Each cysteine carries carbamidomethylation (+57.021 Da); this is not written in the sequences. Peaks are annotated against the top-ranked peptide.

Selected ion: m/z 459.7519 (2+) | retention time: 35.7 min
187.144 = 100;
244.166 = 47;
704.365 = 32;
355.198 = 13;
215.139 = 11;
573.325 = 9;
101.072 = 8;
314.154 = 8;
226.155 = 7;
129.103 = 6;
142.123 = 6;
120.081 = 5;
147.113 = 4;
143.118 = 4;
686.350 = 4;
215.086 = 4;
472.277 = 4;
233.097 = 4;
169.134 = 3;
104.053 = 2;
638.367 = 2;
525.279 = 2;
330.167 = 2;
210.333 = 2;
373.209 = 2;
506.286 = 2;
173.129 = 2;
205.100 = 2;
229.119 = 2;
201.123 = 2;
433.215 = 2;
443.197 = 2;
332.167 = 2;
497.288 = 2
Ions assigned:
104.053 imm M
129.103 y1-H2O
147.113 y1
173.129 TV-CO internal
187.144 a2
201.123 TV internal
205.100 MT-CO internal
215.086 MT-H2O internal
215.139 b2
226.155 y2-H2O
229.119 VE internal
233.097 MT internal
244.166 y2
314.154 MTV-H2O internal
330.167 TVE internal
332.167 MTV internal
355.198 y3-H2O
373.209 y3
472.277 y4
573.325 y5
686.350 y6-H2O
704.365 y6
Best candidate: TIMTVEPK - 99%
Elemental formula: C40H71N9O13S | Calculated monoisotopic mass: 917.4892 Da | Matched intensity: 87% | Bond coverage: 6 of 7 | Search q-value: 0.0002 | Source protein: Stage IV sporulation protein A (spoIVA, Q182W3) | Species: Clostridioides difficile

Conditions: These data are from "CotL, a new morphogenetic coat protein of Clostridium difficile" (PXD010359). Sample origin: Clostridioides difficile 630. Experimental condition: strain: 630; material: spores; extract: total spore proteins, urea 8 M. Digested with trypsin. Recorded with HCD fragmentation (instrument: Q Exactive HF).